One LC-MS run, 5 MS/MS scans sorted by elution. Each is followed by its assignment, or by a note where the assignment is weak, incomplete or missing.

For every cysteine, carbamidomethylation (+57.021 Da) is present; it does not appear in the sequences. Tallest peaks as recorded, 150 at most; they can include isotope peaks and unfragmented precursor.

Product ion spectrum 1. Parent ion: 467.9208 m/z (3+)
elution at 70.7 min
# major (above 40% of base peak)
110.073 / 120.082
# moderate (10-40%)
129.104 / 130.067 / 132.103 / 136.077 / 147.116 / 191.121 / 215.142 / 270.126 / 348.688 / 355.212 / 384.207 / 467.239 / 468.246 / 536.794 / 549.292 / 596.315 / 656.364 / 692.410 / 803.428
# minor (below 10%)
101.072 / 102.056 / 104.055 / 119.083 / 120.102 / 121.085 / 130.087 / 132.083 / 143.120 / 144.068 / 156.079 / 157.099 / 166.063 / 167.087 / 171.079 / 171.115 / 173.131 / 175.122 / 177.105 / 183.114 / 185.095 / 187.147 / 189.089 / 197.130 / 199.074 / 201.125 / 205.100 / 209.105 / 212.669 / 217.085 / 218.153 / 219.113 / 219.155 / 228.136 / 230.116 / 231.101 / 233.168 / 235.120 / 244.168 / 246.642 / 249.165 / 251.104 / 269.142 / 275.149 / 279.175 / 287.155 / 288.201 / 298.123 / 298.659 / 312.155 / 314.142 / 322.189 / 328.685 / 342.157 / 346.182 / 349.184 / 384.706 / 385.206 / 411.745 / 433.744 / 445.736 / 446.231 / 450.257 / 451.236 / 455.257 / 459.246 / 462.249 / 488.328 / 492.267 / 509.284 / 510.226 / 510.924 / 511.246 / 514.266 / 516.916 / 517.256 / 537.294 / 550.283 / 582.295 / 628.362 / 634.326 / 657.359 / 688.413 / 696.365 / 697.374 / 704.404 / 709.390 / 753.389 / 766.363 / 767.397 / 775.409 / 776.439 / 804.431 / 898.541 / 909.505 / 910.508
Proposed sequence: DTIYSILHHFR (prob. 98%)
Theoretical neutral mass: 1400.7201 Da
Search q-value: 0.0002
Taxon: Homo sapiens
Peptide ends: one end was not made by the enzyme
Residues whose order the peaks leave open: D1-T2
Fragment assignments: 120.082 is imm. F; 110.073 is imm. H; 536.794 is y8++; 596.315 is y4+; 136.077 is imm. Y; 709.390 is y5+; 459.246 is y3+; 909.505 is y7+; 189.089 is a2+; 175.122 is y1+; 455.257 is y7++; 121.085 is imm. F isotope; 217.085 is b2+; 537.294 is y8++ isotope; 462.249 is prec-NH3+++; 910.508 is y7+ isotope; 312.155 is b3-H2O+; 298.659 is y4++; 411.745 is y6++; 322.189 is y2+; 199.074 is b2-H2O+

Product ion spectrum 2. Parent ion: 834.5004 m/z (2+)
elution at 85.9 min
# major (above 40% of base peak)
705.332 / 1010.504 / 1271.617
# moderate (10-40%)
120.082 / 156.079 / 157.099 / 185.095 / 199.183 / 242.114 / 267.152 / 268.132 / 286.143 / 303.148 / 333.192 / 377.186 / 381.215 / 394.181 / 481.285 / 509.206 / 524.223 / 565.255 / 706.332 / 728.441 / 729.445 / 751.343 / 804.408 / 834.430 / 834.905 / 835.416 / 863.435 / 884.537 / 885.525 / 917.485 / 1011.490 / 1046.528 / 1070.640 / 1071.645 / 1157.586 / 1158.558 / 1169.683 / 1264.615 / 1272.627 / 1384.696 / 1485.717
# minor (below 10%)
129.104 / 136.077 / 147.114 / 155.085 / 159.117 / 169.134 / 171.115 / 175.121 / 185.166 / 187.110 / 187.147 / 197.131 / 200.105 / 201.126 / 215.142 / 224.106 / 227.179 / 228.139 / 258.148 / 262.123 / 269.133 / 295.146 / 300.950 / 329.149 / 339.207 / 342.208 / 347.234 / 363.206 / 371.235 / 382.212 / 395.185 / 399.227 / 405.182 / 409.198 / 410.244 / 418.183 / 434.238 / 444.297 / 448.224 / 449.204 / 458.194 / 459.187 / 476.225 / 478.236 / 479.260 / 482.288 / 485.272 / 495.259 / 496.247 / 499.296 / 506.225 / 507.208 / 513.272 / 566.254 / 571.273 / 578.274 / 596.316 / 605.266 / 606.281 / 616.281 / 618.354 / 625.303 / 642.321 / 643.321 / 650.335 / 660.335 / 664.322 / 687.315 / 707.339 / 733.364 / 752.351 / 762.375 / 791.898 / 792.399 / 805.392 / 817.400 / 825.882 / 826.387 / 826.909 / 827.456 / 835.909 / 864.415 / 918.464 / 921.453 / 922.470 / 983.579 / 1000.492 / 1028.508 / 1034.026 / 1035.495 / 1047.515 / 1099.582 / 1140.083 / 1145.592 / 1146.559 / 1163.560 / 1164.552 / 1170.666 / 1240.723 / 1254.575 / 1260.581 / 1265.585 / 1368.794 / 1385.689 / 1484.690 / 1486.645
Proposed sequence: SVLGAAVSVGVPQGVSLK (prob. 90%)
Theoretical neutral mass: 1666.9618 Da
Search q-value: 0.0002
Taxon: Homo sapiens
Peptide ends: one end was not made by the enzyme
Residues whose order the peaks leave open: S1-V2, G4-A5, G10-V11, P12-V15, S16-L17
Fragment assignments: 728.441 is y7+; 1070.640 is y11+; 884.537 is y9+; 1169.683 is y12+; 1071.645 is y11+ isotope; 481.285 is b6-H2O+; 729.445 is y7+ isotope; 410.244 is b5-H2O+; 187.110 is b2+; 983.579 is y10+; 1240.723 is y13+; 129.104 is y1-H2O+; 347.234 is y3+; 1368.794 is y15+; 339.207 is b4-H2O+; 499.296 is b6+; 482.288 is b6-H2O+ isotope; 147.114 is y1+; 159.117 is a2+

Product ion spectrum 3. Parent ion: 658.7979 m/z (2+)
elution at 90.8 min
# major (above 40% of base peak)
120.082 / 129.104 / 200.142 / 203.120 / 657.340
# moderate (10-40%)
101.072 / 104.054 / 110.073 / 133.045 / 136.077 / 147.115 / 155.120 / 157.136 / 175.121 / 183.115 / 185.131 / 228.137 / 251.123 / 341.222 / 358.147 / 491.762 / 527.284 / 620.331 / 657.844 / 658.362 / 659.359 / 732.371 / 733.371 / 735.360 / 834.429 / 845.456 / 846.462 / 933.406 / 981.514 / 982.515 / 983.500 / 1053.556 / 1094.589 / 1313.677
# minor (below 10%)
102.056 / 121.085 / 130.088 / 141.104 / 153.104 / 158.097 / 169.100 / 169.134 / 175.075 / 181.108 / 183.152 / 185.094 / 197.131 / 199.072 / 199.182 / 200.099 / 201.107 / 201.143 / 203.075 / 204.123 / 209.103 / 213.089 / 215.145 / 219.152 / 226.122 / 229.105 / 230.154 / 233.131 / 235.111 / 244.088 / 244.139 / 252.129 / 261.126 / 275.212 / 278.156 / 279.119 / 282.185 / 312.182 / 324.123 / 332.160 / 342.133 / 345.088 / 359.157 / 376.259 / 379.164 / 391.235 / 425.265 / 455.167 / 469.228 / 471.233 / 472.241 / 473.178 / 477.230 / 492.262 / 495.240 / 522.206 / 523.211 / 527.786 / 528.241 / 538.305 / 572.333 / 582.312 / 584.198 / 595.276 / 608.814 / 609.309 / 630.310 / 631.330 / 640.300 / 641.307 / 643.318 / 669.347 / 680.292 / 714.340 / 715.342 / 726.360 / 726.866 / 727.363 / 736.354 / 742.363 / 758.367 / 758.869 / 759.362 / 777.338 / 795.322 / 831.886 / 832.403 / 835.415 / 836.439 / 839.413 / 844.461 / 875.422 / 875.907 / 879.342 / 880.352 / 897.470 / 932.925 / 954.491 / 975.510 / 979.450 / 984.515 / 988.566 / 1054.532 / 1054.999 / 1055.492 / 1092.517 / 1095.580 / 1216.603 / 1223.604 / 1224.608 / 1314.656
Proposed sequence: DSCGDLMFLMK (prob. 50%); or another sequence or form (prob. 50%)
Fragment assignments: 120.082 is imm. F; 129.104 is y1-H2O+; 104.054 is imm. M; 147.115 is y1+; 133.045 is imm. C(cam); 954.491 is y8+; 121.085 is imm. F isotope; 130.088 is y1-NH3+; 469.228 is y8-NH3++; 278.156 is y2+; 175.075 is a2+; 669.347 is y5+; 345.088 is b3-H2O+; 538.305 is y4+; 391.235 is y3+; 261.126 is y2-NH3+; 897.470 is y7+

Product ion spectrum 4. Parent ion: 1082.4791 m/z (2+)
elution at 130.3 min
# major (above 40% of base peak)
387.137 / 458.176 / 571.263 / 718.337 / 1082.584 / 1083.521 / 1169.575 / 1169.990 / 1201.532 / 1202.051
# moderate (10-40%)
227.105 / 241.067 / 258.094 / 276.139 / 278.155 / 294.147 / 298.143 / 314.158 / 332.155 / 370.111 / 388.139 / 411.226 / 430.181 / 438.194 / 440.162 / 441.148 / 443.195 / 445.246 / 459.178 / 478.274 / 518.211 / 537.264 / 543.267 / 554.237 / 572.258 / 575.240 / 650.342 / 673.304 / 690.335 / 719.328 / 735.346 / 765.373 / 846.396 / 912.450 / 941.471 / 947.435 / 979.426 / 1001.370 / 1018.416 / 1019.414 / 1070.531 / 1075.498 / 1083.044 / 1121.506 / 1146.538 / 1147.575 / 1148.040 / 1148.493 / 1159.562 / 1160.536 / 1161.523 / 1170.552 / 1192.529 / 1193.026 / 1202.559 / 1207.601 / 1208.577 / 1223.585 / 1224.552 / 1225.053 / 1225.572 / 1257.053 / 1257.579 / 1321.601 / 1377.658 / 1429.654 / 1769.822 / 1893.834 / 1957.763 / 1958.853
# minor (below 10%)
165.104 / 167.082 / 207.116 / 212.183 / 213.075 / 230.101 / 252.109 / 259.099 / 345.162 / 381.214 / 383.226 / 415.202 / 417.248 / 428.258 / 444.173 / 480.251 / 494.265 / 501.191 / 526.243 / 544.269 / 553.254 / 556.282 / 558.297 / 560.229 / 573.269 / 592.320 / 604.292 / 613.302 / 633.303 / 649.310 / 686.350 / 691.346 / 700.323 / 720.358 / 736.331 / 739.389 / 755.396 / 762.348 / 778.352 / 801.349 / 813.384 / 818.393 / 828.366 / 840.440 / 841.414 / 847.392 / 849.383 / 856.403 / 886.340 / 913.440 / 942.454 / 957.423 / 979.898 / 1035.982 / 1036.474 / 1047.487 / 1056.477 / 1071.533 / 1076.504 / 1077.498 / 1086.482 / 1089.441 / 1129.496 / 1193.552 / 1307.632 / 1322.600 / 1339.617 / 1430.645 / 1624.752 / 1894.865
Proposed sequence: NHWVIDFYAPWCGPCQN (prob. 90%)
Theoretical neutral mass: 2162.9091 Da
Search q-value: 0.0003
Taxon: Homo sapiens
Peptide ends: one end was not made by the enzyme
Residues whose order the peaks leave open: N1-H2, P10-W11, C12-G13, P14-N17
Fragment assignments: 1146.538 is b9+; 438.194 is b3+; 912.450 is b7+; 1075.498 is b8+; 1429.654 is b11+; 537.264 is b4+; 1225.572 is b10-H2O+; 1001.370 is y8-NH3+; 518.211 is y4+; 650.342 is b5+; 765.373 is b6+; 252.109 is b2+; 1089.441 is y9+; 1076.504 is b8+ isotope; 1430.645 is b11+ isotope; 1129.496 is b9-NH3+; 613.302 is b10-H2O++

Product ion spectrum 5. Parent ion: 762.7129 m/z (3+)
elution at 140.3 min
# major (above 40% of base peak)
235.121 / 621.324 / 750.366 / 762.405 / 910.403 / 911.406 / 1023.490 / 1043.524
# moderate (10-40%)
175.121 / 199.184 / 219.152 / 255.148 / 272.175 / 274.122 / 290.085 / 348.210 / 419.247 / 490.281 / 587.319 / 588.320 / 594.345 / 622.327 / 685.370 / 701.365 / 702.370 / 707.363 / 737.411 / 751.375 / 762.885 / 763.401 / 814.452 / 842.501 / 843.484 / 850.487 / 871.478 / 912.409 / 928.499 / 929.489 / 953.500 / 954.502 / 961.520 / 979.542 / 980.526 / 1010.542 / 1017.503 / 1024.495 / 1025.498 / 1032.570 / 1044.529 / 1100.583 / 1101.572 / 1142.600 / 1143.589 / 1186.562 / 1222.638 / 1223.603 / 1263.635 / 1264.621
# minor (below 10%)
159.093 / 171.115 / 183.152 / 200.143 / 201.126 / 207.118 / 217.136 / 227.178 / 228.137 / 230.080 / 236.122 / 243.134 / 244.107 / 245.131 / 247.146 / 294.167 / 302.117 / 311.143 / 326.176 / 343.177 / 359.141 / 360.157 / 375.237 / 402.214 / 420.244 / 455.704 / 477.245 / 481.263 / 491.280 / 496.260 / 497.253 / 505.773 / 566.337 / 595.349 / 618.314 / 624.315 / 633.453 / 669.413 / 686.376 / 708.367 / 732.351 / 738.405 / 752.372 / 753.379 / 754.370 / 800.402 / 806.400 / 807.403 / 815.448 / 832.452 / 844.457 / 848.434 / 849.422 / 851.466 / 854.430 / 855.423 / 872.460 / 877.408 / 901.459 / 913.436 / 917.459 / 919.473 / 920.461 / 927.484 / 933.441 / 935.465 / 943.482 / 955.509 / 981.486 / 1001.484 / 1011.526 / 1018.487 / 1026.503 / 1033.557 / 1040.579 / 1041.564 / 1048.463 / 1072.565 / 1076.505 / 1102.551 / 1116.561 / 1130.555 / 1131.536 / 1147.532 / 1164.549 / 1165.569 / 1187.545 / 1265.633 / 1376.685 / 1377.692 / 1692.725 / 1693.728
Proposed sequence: FVPHIPFDFYLCEMAFPR (prob. 99%)
Theoretical neutral mass: 2285.0802 Da
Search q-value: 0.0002
Taxon: Homo sapiens
Peptide ends: one end was not made by the enzyme
Residues whose order the peaks leave open: F1-V2, P3-H4, P6-D8
Fragment assignments: 910.403 is y7+; 750.366 is y6+; 911.406 is y7+ isotope; 1023.490 is y8+; 621.324 is y5+; 490.281 is y4+; 272.175 is y2+; 1100.583 is b9+; 594.345 is b5+; 419.247 is y3+; 1263.635 is b10+; 1024.495 is y8+ isotope; 175.121 is y1+; 219.152 is a2+; 751.375 is y6+ isotope; 953.500 is b8+; 707.363 is int PHIPFD; 912.409 is y7+ 2nd isotope; 348.210 is int PHI; 622.327 is y5+ isotope; 1025.498 is y8+ 2nd isotope; 255.148 is y2-NH3+; 1186.562 is y9+; 954.502 is b8+ isotope; 491.280 is y4+ isotope; 481.263 is b4+; 595.349 is b5+ isotope; 1026.503 is y8+ 3rd isotope; 247.146 is b2+; 360.157 is int PFD; 752.372 is y6+ 2nd isotope; 455.704 is y7++; 732.351 is y6-H2O+; 477.245 is b8++; 955.509 is b8+ 2nd isotope; 753.379 is y6+ 3rd isotope; 402.214 is y3-NH3+; 708.367 is int PHIPFD isotope

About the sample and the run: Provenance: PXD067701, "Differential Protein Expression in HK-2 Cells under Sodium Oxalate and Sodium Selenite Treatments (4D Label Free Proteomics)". The origin of the sample is Homo sapiens. Experimental condition: strain: HK-2; material: cells; treatment: sodium oxalate. The peptides come from proteins digested with trypsin. Tandem mass spectra were obtained on Q Exactive by means of HCD fragmentation.